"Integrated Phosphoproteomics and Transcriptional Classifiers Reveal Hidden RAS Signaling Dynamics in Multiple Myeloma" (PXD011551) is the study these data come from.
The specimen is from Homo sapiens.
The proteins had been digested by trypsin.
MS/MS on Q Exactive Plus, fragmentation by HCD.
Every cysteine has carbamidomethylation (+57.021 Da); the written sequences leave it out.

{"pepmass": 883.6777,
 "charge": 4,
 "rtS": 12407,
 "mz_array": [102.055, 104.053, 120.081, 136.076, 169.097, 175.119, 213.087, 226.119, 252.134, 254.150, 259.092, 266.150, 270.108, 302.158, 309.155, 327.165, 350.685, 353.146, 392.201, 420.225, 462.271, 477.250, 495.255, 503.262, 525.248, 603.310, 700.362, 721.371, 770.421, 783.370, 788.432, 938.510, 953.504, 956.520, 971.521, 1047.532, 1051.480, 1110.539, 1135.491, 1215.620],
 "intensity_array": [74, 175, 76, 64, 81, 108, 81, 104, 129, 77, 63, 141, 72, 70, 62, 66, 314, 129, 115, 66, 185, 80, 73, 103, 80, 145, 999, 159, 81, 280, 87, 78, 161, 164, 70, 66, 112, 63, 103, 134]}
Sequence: GAMPPAPVPAGTPAPPGPATMMPDGTLGLT(ph)PPTTER, probability 90%
PTMs: phosphorylation on T30 | Chemical formula: C151H244N39O50PS3 | Share of listed intensity explained: 70% | Cleavages seen: 8 of 35 | Species: Homo sapiens | Neutral mass: 3530.682 Da
Annotation:
- imm(E), 102.06
- imm(M), 104.05
- internal PA, 169.10
- y1, 175.12
- internal PD, 213.09
- internal PAG, 226.12
- internal PPG, 252.13
- internal PPA, 266.15
- internal PDG, 270.11
- y5++, 302.16
- internal PAGT, 327.17
- y6++, 350.69
- y7-H3PO4++, 392.20
- internal PAPPG, 420.23
- internal PPAPV, 462.27
- internal PAGTPA, 495.26
- b6, 525.25
- y5, 603.31
- y6, 700.36
- b8, 721.37
- y9-H3PO4, 953.50
- b12, 1047.53
- y9, 1051.48
- b14, 1215.62